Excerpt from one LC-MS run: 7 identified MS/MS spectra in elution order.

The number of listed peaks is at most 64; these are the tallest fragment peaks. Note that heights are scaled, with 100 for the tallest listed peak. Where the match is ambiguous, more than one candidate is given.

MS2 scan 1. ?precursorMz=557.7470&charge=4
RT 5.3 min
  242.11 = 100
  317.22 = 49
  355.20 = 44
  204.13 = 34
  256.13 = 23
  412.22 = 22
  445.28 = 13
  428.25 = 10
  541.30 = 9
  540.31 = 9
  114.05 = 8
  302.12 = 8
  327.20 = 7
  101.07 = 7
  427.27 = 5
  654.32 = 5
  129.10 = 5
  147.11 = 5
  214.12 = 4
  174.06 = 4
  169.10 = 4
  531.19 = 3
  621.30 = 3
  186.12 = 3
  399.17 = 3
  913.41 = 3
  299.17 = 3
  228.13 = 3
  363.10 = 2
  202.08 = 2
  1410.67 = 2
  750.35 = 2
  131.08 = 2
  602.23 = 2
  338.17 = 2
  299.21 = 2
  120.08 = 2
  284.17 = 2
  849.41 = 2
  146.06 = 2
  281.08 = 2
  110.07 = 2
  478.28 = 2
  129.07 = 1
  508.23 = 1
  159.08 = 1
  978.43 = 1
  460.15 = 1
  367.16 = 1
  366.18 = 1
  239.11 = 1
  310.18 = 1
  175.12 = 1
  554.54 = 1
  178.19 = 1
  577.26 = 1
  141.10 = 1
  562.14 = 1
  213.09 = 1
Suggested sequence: C(cam)SDPAASEAQTHTAFPTGDHK
Confidence in the match: 90%
Annotated peaks: 147.11 is y(1), 284.17 is y(2), 654.32 is y(6), 1410.67 is y(13), 849.41 is y(16) 2+, 363.10 is b(3), 460.15 is b(4), 531.19 is b(5), 602.23 is b(6), 129.10 is y(1)-H2O, 101.07 is Q immonium, 110.07 is H immonium, 120.08 is F immonium

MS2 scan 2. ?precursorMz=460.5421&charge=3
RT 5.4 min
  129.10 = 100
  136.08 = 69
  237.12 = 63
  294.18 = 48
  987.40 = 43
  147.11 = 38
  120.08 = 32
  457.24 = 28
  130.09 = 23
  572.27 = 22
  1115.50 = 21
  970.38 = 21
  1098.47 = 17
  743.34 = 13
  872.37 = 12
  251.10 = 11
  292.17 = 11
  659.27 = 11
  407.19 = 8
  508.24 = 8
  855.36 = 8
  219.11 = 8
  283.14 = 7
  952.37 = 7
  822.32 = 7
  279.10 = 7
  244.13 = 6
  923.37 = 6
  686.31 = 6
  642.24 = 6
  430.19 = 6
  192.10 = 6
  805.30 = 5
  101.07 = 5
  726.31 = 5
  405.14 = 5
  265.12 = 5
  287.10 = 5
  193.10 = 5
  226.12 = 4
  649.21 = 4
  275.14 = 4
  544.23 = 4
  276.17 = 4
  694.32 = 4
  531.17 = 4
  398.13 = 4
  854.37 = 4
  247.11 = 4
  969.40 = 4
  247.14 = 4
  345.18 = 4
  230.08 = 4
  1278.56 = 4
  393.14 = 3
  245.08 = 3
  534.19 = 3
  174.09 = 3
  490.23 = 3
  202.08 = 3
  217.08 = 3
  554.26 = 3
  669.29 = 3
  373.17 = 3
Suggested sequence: TYKDEGNDYFK
Confidence in the match: 99%
Annotated peaks: 147.11 is y(1), 294.18 is y(2), 457.24 is y(3), 572.27 is y(4), 686.31 is y(5), 743.34 is y(6), 872.37 is y(7), 987.40 is y(8), 1115.50 is y(9), 1278.56 is y(10), 265.12 is b(2), 508.24 is b(4), 923.37 is b(8), 129.10 is y(1)-H2O, 130.09 is y(1)-NH3, 554.26 is y(4)-H2O, 669.29 is y(5)-NH3, 726.31 is y(6)-NH3, 854.37 is y(7)-H2O, 855.36 is y(7)-NH3, 969.40 is y(8)-H2O, 970.38 is y(8)-NH3, 1098.47 is y(9)-NH3, 247.11 is b(2)-H2O, 490.23 is b(4)-H2O, 237.12 is a(2), 217.08 is int. DE-CO, 230.08 is int. ND, 244.13 is int. KD, 245.08 is int. DE, 251.10 is int. DY-CO, 279.10 is int. DY, 287.10 is int. GND, 292.17 is int. YK, 373.17 is int. KDE, 393.14 is int. NDY, 407.19 is int. YKD, 430.19 is int. KDEG, 120.08 is F immonium, 136.08 is Y immonium

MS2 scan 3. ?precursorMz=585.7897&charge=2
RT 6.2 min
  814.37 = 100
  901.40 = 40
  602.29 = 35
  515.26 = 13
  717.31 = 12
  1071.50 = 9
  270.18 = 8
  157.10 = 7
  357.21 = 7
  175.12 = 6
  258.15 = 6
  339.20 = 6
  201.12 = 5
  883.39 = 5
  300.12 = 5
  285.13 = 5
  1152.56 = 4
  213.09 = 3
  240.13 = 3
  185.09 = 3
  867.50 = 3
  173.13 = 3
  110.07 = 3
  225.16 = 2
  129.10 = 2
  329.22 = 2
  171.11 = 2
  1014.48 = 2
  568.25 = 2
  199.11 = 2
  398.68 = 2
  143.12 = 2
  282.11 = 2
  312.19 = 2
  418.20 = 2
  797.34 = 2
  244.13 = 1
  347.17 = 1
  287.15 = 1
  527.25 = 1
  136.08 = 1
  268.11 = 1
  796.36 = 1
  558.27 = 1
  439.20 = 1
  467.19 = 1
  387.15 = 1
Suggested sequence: VGLSPDSPAGDR
Confidence in the match: 99%
Annotated peaks: 175.12 is y(1), 347.17 is y(3), 418.20 is y(4), 515.26 is y(5), 602.29 is y(6), 717.31 is y(7), 814.37 is y(8), 901.40 is y(9), 1014.48 is y(10), 1071.50 is y(11), 157.10 is b(2), 270.18 is b(3), 357.21 is b(4), 796.36 is y(8)-H2O, 797.34 is y(8)-NH3, 398.68 is y(8)-H2O 2+, 883.39 is y(9)-H2O, 527.25 is y(11)-H2O 2+, 339.20 is b(4)-H2O, 129.10 is a(2), 329.22 is a(4), 143.12 is int. GL-CO, 171.11 is int. GL, 173.13 is int. LS-CO, 185.09 is int. SP, 201.12 is int. LS, 213.09 is int. PD, 240.13 is int. GLS-H2O, 258.15 is int. GLS, 282.11 is int. SPD-H2O, 300.12 is int. SPD, 387.15 is int. SPDS

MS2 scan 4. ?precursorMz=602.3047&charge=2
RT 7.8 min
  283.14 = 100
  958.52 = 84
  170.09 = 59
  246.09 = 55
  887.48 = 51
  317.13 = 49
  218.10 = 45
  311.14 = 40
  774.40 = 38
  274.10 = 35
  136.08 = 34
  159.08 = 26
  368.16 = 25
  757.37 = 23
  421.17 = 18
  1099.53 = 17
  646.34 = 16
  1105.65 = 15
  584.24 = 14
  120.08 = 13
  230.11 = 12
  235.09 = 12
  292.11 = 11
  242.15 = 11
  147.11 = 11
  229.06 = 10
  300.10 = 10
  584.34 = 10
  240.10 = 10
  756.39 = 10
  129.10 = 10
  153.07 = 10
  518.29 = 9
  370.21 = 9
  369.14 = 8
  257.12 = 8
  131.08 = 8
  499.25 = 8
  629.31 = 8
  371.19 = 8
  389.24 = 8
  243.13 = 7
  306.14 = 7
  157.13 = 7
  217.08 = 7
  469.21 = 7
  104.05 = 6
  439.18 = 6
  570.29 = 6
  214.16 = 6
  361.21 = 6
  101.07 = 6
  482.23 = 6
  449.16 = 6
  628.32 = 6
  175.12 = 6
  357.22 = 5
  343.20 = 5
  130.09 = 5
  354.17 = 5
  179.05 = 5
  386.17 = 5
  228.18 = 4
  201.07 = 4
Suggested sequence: NMAIQQELEK
Confidence in the match: 99%
Annotated peaks: 147.11 is y(1), 389.24 is y(3), 518.29 is y(4), 646.34 is y(5), 774.40 is y(6), 887.48 is y(7), 958.52 is y(8), 246.09 is b(2), 317.13 is b(3), 129.10 is y(1)-H2O, 130.09 is y(1)-NH3, 629.31 is y(5)-NH3, 756.39 is y(6)-H2O, 757.37 is y(6)-NH3, 229.06 is b(2)-NH3, 300.10 is b(3)-NH3, 218.10 is a(2), 214.16 is int. IQ-CO, 242.15 is int. IQ, 243.13 is int. EL, 257.12 is int. QQ, 368.16 is int. QQE-H2O, 370.21 is int. IQQ, 371.19 is int. QEL, 386.17 is int. QQE, 499.25 is int. IQQE, 101.07 is Q immonium, 104.05 is M immonium

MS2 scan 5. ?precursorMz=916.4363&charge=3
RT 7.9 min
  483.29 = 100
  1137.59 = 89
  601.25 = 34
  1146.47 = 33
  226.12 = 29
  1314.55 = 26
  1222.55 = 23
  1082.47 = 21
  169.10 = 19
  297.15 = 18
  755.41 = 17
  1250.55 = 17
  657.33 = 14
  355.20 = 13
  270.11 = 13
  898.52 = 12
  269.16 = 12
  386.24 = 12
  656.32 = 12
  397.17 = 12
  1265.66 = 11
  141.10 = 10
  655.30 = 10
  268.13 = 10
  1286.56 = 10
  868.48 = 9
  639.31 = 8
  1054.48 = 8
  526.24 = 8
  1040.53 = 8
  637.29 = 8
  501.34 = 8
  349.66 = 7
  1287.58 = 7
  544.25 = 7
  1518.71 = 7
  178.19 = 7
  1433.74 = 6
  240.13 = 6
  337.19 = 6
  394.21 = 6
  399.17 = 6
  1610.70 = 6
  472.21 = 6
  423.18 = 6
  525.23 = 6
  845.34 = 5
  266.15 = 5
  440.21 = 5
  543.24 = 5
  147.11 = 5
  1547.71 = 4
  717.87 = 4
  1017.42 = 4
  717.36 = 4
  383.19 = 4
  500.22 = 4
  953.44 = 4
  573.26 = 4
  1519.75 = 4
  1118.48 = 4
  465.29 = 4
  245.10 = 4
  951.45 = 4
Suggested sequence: DRAEEPM(ox)ATEPAPAGAPGDLGSQPPAAK
Confidence in the match: 99%
Annotated peaks: 147.11 is y(1), 386.24 is y(4), 483.29 is y(5), 755.41 is y(8), 868.48 is y(9), 1040.53 is y(11), 1137.59 is y(12), 1265.66 is y(14), 1433.74 is y(16), 717.36 is y(16) 2+, 472.21 is b(4), 601.25 is b(5), 349.66 is b(6) 2+, 845.34 is b(7), 423.18 is b(7) 2+, 1017.42 is b(9), 1146.47 is b(10), 1314.55 is b(12), 1610.70 is b(16), 500.22 is b(9)-H2O 2+, 1082.47 is b(10)-CH4SO, 1250.55 is b(12)-CH4SO, 573.26 is a(5), 1118.48 is a(10), 1286.56 is a(12), 141.10 is int. PA-CO, 169.10 is int. PA, 226.12 is int. QP, 240.13 is int. APA, 245.10 is int. PM(ox), 266.15 is int. PAP, 270.11 is int. PGD, 297.15 is int. APAG, 337.19 is int. PAPA, 383.19 is int. PGDL, 394.21 is int. QPPA, 440.21 is int. PGDLG

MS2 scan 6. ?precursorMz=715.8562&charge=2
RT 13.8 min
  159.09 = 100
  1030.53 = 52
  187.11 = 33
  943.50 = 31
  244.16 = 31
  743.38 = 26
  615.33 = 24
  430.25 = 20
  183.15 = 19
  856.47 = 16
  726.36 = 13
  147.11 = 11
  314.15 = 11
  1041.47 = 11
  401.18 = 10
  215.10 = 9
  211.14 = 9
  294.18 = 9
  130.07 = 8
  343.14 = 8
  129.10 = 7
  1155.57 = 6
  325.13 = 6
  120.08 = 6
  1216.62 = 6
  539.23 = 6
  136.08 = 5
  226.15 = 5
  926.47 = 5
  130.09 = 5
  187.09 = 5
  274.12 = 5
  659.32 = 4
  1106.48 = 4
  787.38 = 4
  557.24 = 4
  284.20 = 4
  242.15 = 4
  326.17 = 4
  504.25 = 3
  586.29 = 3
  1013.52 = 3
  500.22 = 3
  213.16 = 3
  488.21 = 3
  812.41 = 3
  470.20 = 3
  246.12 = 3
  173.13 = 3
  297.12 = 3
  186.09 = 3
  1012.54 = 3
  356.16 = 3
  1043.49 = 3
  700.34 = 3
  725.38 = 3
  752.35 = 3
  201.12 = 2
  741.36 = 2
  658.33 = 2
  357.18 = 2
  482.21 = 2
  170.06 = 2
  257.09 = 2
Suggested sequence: DVWSSIQGQWPK
Confidence in the match: 99%
Annotated peaks: 147.11 is y(1), 244.16 is y(2), 430.25 is y(3), 615.33 is y(5), 743.38 is y(6), 856.47 is y(7), 943.50 is y(8), 1030.53 is y(9), 1216.62 is y(10), 215.10 is b(2), 401.18 is b(3), 488.21 is b(4), 129.10 is y(1)-H2O, 130.09 is y(1)-NH3, 226.15 is y(2)-H2O, 726.36 is y(6)-NH3, 926.47 is y(8)-NH3, 470.20 is b(4)-H2O, 557.24 is b(5)-H2O, 187.11 is a(2), 173.13 is int. SI-CO, 186.09 is int. QG, 201.12 is int. SI, 242.15 is int. IQ, 246.12 is int. WS-CO, 274.12 is int. WS, 314.15 is int. QGQ, 500.22 is int. QGQW, 159.09 is W immonium

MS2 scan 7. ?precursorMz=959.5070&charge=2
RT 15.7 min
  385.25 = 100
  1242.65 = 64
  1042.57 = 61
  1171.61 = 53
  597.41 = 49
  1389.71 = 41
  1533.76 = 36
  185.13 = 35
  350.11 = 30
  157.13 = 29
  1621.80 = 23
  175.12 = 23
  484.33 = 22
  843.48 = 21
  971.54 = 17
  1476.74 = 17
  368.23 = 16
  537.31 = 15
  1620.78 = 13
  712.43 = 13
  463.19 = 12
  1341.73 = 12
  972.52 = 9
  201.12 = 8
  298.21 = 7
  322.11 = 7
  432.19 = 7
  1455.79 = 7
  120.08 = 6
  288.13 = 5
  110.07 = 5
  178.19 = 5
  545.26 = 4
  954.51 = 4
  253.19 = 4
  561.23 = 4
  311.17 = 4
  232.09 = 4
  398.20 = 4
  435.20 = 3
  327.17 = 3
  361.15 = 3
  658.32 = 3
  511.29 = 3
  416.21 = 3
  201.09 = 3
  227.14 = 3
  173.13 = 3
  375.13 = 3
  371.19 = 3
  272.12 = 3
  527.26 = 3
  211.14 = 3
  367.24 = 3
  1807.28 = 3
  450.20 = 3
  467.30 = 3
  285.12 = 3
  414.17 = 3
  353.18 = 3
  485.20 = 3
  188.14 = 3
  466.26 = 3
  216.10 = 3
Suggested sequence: ALLSGSFAEAQMDLVPLR
Confidence in the match: 99%
Annotated peaks: 175.12 is y(1), 385.25 is y(3), 484.33 is y(4), 597.41 is y(5), 712.43 is y(6), 843.48 is y(7), 971.54 is y(8), 1042.57 is y(9), 1171.61 is y(10), 1242.65 is y(11), 1389.71 is y(12), 1476.74 is y(13), 185.13 is b(2), 298.21 is b(3), 1533.76 is b(15), 368.23 is y(3)-NH3, 467.30 is y(4)-NH3, 954.51 is y(8)-NH3, 511.29 is b(6)-H2O, 157.13 is a(2), 173.13 is int. LS-CO, 201.09 is int. AE, 201.12 is int. LS, 211.14 is int. PL, 232.09 is int. SGS, 272.12 is int. AEA, 375.13 is int. QMD, 120.08 is F immonium

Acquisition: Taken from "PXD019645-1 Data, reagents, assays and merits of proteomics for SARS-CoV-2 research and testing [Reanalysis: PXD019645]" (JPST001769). The proteins underwent trypsin digestion. Instrument = Orbitrap Fusion Lumos.